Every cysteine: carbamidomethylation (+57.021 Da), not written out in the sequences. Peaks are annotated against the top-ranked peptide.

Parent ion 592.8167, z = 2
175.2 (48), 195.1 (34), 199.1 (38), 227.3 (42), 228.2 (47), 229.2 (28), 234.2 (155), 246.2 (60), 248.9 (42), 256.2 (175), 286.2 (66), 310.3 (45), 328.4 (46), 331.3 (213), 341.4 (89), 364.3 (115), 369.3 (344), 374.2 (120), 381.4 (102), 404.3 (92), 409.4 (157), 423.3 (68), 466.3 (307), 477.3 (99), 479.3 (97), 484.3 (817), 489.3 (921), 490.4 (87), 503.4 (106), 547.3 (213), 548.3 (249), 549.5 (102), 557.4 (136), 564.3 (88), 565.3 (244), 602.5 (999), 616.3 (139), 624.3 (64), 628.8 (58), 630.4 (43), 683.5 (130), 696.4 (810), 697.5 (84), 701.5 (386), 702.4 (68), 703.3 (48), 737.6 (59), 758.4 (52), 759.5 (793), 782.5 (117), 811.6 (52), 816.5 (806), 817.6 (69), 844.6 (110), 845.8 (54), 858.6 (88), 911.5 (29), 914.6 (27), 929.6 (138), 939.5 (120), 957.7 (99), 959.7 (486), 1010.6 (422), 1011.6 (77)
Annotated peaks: 175.2 [y1 +R]; 246.2 [y2 +A]; 374.2 [y3 +Q]; 489.3 [y4 +D]; 602.5 [y5 +I]; 701.5 [y6 +V]; 816.5 [y7 +D]; 929.6 [y8 +L]; 256.2 [b2 +[Formyl]-NL]; 369.3 [b3 +L]; 484.3 [b4 +D]; 696.4 [b6 +VI]; 811.6 [b7 +D]; 939.5 [b8 +Q]; 1010.6 [b9 +A]; 466.3 [b4-H2O]; 565.3 [b5-H2O]; 341.4 [a3]; 490.4 [y4 isotope]; 697.5 [b6 isotope]; 702.4 [y6 isotope]; 817.6 [y7 isotope]; 1011.6 [b9 isotope]
Best hit: [Formyl]-NLLDVIDQAR, strong, 90%
Elemental formula: C50H85N15O18; Precursor mass error: -0.7 ppm; Bonds covered: 8 of 9; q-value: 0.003; Taxon: Homo sapiens; Order not fixed by the main ion series: N1-L2

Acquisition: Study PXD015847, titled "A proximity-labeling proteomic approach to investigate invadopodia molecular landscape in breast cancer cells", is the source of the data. Sample origin: Homo sapiens. Sample conditions: strain: MDA-MB-231; material: cells; extract: avidin pulldown of biotinylated proteins. For digestion, trypsin was used. Recorded on LTQ Orbitrap Velos. Low-resolution MS/MS; allow 0.5 m/z on fragment masses.